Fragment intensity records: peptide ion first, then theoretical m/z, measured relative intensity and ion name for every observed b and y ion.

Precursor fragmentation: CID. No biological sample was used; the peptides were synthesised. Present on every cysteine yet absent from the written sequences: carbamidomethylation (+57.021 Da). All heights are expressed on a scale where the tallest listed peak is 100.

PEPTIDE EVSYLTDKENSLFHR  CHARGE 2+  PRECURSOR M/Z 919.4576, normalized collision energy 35
<pre>
m/z 312.178 relInt 12 ion y2
m/z 451.728 relInt 3 ion y7^2
m/z 459.246 relInt 26 ion y3
m/z 479.214 relInt 3 ion b4
m/z 515.775 relInt 8 ion y8^2
m/z 533.259 relInt 1 ion b9^2
m/z 572.330 relInt 13 ion y4
m/z 573.289 relInt 7 ion y9^2
m/z 590.280 relInt 1 ion b10^2
m/z 592.298 relInt 12 ion b5
m/z 623.812 relInt 7 ion y10^2
m/z 659.362 relInt 26 ion y5
m/z 680.354 relInt 15 ion y11^2
m/z 690.338 relInt 1 ion b12^2
m/z 693.345 relInt 2 ion b6
m/z 761.886 relInt 26 ion y12^2
m/z 773.405 relInt 53 ion y6
m/z 805.402 relInt 59 ion y13^2
m/z 808.372 relInt 12 ion b7
m/z 832.402 relInt 2 ion b14^2
m/z 854.936 relInt 15 ion y14^2
m/z 902.448 relInt 100 ion y7
m/z 936.467 relInt 2 ion b8
m/z 1030.543 relInt 92 ion y8
m/z 1065.510 relInt 16 ion b9
m/z 1145.570 relInt 51 ion y9
m/z 1179.553 relInt 7 ion b10
m/z 1246.617 relInt 82 ion y10
m/z 1266.585 relInt 3 ion b11
m/z 1359.702 relInt 26 ion y11
m/z 1379.669 relInt 3 ion b12
m/z 1522.765 relInt 1 ion y12
m/z 1526.737 relInt 7 ion b13
m/z 1609.797 relInt 3 ion y13
m/z 1663.796 relInt 13 ion b14
</pre>

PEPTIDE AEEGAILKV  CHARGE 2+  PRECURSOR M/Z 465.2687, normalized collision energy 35
<pre>
m/z 201.087 relInt 38 ion b2
m/z 246.181 relInt 36 ion y2
m/z 330.130 relInt 12 ion b3
m/z 359.265 relInt 24 ion y3
m/z 365.229 relInt 4 ion y7^2
m/z 387.151 relInt 4 ion b4
m/z 406.729 relInt 100 ion b8^2
m/z 429.750 relInt 5 ion y8^2
m/z 458.188 relInt 26 ion b5
m/z 472.349 relInt 10 ion y4
m/z 543.386 relInt 6 ion y5
m/z 571.272 relInt 26 ion b6
m/z 600.408 relInt 27 ion y6
m/z 684.356 relInt 88 ion b7
m/z 729.451 relInt 79 ion y7
m/z 812.451 relInt 57 ion b8
</pre>

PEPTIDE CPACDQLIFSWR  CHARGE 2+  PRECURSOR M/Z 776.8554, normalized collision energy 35
<pre>
m/z 258.091 relInt 3 ion b2
m/z 329.128 relInt 18 ion b3
m/z 361.198 relInt 10 ion y2
m/z 448.230 relInt 39 ion y3
m/z 475.266 relInt 1 ion y7^2
m/z 489.158 relInt 7 ion b4
m/z 595.299 relInt 100 ion y4
m/z 604.185 relInt 15 ion b5
m/z 612.795 relInt 3 ion y9^2
m/z 648.314 relInt 7 ion y10^2
m/z 696.840 relInt 27 ion y11^2
m/z 708.383 relInt 42 ion y5
m/z 732.244 relInt 7 ion b6
m/z 821.467 relInt 18 ion y6
m/z 845.328 relInt 11 ion b7
m/z 949.525 relInt 25 ion y7
m/z 958.412 relInt 24 ion b8
m/z 1064.552 relInt 34 ion y8
m/z 1105.480 relInt 12 ion b9
m/z 1192.513 relInt 3 ion b10
m/z 1224.583 relInt 31 ion y9
m/z 1295.620 relInt 17 ion y10
m/z 1378.592 relInt 2 ion b11
</pre>

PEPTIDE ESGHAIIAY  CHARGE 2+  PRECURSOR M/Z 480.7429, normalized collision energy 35
<pre>
m/z 182.081 relInt 97 ion y1
m/z 253.118 relInt 72 ion y2
m/z 354.687 relInt 1 ion b7^2
m/z 366.202 relInt 22 ion y3
m/z 390.206 relInt 45 ion b8^2
m/z 595.283 relInt 25 ion b6
m/z 708.367 relInt 70 ion b7
m/z 744.404 relInt 1 ion y7
m/z 779.405 relInt 100 ion b8
</pre>

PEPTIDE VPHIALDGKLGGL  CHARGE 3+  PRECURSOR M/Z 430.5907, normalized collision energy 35
<pre>
m/z 132.102 relInt 2 ion y1
m/z 189.123 relInt 3 ion y2
m/z 197.128 relInt 3 ion b2
m/z 224.139 relInt 2 ion b4^2
m/z 246.145 relInt 13 ion y3
m/z 259.658 relInt 20 ion b5^2
m/z 272.676 relInt 6 ion y6^2
m/z 316.200 relInt 18 ion b6^2
m/z 330.190 relInt 48 ion y7^2
m/z 334.187 relInt 7 ion b3
m/z 359.229 relInt 10 ion y4
m/z 373.713 relInt 65 ion b7^2
m/z 386.732 relInt 30 ion y8^2
m/z 402.224 relInt 14 ion b8^2
m/z 422.250 relInt 5 ion y9^2
m/z 447.271 relInt 10 ion b4
m/z 466.272 relInt 2 ion b9^2
m/z 478.792 relInt 2 ion y10^2
m/z 487.324 relInt 7 ion y5
m/z 518.309 relInt 48 ion b5
m/z 522.814 relInt 4 ion b10^2
m/z 544.345 relInt 80 ion y6
m/z 547.322 relInt 6 ion y11^2
m/z 551.324 relInt 6 ion b11^2
m/z 579.835 relInt 17 ion b12^2
m/z 595.848 relInt 100 ion y12^2
m/z 631.393 relInt 29 ion b6
m/z 659.372 relInt 86 ion y7
m/z 746.420 relInt 4 ion b7
m/z 772.456 relInt 12 ion y8
m/z 843.493 relInt 1 ion y9
</pre>

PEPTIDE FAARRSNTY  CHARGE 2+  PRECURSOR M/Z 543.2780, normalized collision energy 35
<pre>
m/z 182.081 relInt 13 ion y1
m/z 219.113 relInt 23 ion b2
m/z 283.129 relInt 19 ion y2
m/z 290.150 relInt 2 ion b3
m/z 301.680 relInt 13 ion b5^2
m/z 345.196 relInt 13 ion b6^2
m/z 397.172 relInt 2 ion y3
m/z 398.707 relInt 6 ion y6^2
m/z 402.217 relInt 49 ion b7^2
m/z 434.225 relInt 9 ion y7^2
m/z 446.251 relInt 13 ion b4
m/z 452.741 relInt 100 ion b8^2
m/z 469.744 relInt 11 ion y8^2
m/z 602.352 relInt 9 ion b5
m/z 640.305 relInt 19 ion y5
m/z 689.384 relInt 2 ion b6
m/z 904.475 relInt 4 ion b8
</pre>

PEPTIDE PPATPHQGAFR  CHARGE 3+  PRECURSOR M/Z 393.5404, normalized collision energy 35
<pre>
m/z 175.119 relInt 5 ion y1
m/z 195.113 relInt 2 ion b2
m/z 289.656 relInt 7 ion y5^2
m/z 301.158 relInt 26 ion b6^2
m/z 322.187 relInt 3 ion y2
m/z 358.185 relInt 7 ion y6^2
m/z 365.188 relInt 39 ion b7^2
m/z 367.198 relInt 4 ion b4
m/z 406.712 relInt 10 ion y7^2
m/z 429.217 relInt 2 ion b9^2
m/z 450.246 relInt 39 ion y4
m/z 457.236 relInt 5 ion y8^2
m/z 464.250 relInt 6 ion b5
m/z 492.754 relInt 8 ion y9^2
m/z 541.281 relInt 100 ion y10^2
m/z 578.305 relInt 27 ion y5
m/z 601.309 relInt 18 ion b6
m/z 812.416 relInt 5 ion y7
</pre>